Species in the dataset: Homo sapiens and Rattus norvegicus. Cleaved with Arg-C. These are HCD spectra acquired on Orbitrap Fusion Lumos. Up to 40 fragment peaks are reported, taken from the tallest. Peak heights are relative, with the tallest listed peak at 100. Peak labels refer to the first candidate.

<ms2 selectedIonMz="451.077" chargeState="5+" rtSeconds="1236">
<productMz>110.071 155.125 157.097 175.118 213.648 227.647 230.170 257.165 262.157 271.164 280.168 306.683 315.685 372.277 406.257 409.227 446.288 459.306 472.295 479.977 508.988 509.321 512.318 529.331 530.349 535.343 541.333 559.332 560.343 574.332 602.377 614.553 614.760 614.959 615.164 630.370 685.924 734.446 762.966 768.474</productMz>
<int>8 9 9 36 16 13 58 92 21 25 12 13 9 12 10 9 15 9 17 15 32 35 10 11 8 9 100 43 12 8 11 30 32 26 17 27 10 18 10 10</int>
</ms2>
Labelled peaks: no ion series assigned
Candidates: no reliable match
Measured neutral mass: 2250.349 Da